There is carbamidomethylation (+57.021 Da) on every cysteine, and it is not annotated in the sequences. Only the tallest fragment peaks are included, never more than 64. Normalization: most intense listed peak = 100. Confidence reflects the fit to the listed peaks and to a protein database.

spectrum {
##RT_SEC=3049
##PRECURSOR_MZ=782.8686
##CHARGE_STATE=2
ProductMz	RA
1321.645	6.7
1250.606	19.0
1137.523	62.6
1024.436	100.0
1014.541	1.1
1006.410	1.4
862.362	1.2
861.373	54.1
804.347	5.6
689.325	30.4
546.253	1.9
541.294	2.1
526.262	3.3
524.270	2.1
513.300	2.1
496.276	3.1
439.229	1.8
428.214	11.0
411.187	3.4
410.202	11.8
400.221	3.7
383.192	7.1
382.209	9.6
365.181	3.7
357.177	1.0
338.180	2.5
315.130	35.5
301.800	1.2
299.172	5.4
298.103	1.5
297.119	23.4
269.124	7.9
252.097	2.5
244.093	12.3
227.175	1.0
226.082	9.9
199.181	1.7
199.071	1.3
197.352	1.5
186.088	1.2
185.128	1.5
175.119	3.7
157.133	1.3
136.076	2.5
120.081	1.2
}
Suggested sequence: ENALLYGDYSTYR (firm)
Molecular formula: C70H101N17O24
Calculated monoisotopic mass: 1563.7205 Da
Precursor error: +1.3 ppm
Explained intensity: 90%
Protein: Signal recognition particle subunit SRP68 (SMACR_03780, A0A8S8ZIS4)
Taxon: Sordaria macrospora
Interpreted peaks: 136.08 [imm. Y], 157.13 [int AL-CO], 175.12 [y_1], 185.13 [int AL], 186.09 [int NA], 199.18 [int LL-CO], 226.08 [b_2-H2O], 227.18 [int LL], 244.09 [b_2], 297.12 [b_3-H2O], 298.10 [b_3-NH3], 299.17 [int NAL], 315.13 [b_3], 338.18 [y_2], 400.22 [a_4], 410.20 [b_4-H2O], 411.19 [b_4-NH3], 428.21 [b_4], 439.23 [y_3], 513.30 [a_5], 524.27 [b_5-NH3], 526.26 [y_4], 541.29 [b_5], 689.33 [y_5], 804.35 [y_6], 861.37 [y_7], 1024.44 [y_8], 1137.52 [y_9], 1250.61 [y_10], 1321.65 [y_11]

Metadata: Sample: Sordaria macrospora. Experimental condition: strain: R19027 (wild type); genotype: wild type; genome: PRJNA391581; material: mycelium; time: 7 days; medium: BMM liquid medium; method: trypsin digestion, pH 8. The digest was prepared with trypsin.